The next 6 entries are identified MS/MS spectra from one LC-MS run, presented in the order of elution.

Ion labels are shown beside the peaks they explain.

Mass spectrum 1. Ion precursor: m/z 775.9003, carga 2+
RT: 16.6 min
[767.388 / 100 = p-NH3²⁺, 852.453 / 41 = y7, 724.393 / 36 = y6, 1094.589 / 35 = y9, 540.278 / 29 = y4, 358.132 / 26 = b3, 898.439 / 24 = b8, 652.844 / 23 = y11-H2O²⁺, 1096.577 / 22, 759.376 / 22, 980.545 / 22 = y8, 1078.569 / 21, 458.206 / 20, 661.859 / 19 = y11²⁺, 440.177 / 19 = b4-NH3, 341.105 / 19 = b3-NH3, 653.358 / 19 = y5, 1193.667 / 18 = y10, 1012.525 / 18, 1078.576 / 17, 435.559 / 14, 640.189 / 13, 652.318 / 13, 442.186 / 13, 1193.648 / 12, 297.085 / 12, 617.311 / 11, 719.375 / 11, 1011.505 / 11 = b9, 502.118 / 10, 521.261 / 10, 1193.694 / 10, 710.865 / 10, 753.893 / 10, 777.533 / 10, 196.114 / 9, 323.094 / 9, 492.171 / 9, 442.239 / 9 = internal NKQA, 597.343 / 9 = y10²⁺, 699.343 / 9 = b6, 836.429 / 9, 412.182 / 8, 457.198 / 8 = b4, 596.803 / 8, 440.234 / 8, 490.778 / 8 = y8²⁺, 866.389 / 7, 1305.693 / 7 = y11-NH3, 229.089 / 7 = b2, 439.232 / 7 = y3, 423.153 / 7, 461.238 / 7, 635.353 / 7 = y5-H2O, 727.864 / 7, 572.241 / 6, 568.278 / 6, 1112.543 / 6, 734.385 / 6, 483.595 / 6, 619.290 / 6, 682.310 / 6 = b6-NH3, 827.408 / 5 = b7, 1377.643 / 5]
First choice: NNEVNKQALTYTR (99%)
Mass error: +0.8 ppm
Bond coverage: 9 of 12

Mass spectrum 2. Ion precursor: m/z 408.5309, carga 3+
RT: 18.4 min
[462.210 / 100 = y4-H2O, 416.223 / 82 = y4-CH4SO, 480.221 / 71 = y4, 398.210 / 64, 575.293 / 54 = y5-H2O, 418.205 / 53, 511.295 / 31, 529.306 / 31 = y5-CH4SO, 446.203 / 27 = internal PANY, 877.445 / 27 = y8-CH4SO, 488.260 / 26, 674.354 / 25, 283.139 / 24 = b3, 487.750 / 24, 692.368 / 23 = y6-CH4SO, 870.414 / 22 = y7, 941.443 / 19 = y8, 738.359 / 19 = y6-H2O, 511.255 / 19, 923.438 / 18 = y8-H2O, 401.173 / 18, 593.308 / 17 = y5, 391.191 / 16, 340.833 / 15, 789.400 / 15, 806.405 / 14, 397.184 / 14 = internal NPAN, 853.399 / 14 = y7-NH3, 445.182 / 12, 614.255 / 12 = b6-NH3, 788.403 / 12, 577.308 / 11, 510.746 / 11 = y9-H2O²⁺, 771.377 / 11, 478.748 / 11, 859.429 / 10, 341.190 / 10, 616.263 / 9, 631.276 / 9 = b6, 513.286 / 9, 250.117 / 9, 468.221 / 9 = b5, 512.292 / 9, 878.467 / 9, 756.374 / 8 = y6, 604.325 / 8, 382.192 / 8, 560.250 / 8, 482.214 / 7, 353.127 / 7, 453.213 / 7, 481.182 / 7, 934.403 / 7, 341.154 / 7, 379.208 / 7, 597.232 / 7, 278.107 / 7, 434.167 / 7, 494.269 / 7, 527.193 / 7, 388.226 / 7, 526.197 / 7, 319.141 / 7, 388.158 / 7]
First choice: ANPANYLGTM(ox)R (99%)
Mass error: -4.6 ppm
Bond coverage: 5 of 10

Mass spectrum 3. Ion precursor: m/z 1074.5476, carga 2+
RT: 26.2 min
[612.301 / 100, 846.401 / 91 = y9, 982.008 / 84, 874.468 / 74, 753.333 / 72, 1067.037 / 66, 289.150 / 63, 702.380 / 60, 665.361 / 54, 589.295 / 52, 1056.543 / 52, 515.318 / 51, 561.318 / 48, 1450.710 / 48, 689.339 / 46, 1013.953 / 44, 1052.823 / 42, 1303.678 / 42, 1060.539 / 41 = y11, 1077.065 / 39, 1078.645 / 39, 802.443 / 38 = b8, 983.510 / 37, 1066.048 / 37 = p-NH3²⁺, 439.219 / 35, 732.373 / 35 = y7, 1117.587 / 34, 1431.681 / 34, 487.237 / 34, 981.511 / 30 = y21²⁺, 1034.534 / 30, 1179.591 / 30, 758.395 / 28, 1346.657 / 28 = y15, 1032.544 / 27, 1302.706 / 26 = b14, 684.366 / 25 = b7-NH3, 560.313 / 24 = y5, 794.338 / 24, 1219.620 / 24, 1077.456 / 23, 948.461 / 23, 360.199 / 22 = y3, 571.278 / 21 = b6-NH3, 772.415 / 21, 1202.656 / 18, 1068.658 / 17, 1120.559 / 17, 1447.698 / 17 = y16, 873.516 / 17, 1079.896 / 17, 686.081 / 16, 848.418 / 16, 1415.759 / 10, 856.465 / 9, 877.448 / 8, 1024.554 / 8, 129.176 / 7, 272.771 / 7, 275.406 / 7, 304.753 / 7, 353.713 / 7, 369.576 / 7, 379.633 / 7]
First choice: ADKATTITAGTGLTGGGDLSANR (90%)
Mass error: -0.6 ppm
Bond coverage: 8 of 22

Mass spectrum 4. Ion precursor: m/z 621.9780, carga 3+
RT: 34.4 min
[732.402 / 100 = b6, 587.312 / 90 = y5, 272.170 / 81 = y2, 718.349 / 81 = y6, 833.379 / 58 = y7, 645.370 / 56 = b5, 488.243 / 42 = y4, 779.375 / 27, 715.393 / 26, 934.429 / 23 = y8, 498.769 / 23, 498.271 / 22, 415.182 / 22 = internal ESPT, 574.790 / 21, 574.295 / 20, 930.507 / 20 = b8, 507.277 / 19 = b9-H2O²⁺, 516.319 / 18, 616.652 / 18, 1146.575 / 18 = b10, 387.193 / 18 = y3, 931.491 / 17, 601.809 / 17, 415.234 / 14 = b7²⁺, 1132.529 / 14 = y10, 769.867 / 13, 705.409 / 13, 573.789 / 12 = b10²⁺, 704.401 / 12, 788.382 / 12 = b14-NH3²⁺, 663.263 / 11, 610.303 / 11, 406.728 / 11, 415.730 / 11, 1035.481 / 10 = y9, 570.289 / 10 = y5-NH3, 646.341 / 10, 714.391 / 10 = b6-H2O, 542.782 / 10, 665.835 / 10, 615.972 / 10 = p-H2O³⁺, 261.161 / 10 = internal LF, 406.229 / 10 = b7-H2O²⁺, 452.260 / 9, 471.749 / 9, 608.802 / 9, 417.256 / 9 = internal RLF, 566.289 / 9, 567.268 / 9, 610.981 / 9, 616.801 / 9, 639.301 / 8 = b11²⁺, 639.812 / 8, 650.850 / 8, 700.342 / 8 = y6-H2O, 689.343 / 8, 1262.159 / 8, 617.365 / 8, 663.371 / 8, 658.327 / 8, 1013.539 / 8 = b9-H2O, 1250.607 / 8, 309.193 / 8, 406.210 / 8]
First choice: VRLFESPTTDMVTDPR (99%)
Mass error: -4.0 ppm
Bond coverage: 10 of 15

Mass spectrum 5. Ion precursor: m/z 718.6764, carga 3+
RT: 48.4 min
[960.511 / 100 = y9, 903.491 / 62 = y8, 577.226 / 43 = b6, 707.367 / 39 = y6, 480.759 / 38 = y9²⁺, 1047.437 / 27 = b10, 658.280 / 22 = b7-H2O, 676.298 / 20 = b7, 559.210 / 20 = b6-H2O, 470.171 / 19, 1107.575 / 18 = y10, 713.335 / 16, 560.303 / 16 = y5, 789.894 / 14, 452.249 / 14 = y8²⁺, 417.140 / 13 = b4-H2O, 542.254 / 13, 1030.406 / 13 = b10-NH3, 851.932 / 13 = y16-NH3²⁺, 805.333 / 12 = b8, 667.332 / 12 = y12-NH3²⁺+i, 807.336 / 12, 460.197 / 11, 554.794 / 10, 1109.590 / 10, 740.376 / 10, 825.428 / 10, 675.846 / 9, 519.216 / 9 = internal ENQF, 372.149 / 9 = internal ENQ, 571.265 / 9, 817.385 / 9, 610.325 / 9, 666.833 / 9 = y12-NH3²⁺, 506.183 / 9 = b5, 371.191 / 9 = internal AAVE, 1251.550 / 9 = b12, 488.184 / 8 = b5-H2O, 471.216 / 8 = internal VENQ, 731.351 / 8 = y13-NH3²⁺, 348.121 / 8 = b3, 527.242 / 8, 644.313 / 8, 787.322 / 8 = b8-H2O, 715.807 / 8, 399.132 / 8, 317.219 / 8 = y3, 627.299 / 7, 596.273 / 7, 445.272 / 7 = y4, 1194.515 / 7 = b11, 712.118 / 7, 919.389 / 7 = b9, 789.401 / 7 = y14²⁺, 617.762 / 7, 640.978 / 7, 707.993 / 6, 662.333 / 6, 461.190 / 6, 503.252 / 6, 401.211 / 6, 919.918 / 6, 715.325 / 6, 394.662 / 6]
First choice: ESMSAAVENQFGPVFDQLGK (99%)
Mass error: -1.2 ppm
Bond coverage: 13 of 19

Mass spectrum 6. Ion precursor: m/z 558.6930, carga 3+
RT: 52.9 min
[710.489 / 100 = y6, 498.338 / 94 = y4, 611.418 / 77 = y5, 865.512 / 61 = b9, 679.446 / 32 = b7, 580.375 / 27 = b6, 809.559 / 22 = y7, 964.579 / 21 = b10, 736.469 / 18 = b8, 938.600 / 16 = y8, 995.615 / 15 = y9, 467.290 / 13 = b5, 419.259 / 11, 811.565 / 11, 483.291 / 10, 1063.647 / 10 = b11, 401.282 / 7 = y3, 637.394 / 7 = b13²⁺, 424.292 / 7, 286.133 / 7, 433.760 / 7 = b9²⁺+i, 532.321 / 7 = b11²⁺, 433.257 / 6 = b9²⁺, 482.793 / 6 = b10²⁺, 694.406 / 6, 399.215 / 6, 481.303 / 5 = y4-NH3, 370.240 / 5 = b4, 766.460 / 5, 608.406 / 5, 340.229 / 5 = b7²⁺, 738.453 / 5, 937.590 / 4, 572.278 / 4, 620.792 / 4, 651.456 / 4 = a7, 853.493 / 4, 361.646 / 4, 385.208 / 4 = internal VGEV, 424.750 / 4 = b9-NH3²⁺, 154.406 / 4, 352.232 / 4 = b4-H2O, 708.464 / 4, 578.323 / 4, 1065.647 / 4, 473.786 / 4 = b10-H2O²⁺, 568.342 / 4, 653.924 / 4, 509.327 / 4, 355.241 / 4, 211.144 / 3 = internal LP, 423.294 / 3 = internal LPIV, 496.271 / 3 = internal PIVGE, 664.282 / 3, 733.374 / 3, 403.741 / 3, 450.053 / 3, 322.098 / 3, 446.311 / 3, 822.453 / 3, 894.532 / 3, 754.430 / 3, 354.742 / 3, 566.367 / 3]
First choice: AGKLPIVGEVVLPILR (99%)
Mass error: -1.9 ppm
Bond coverage: 10 of 15

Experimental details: Taxonomy: Mycobacterium phage Bxb1. The proteins had been digested by trypsin. Analysis was carried out on timsTOF Pro 2.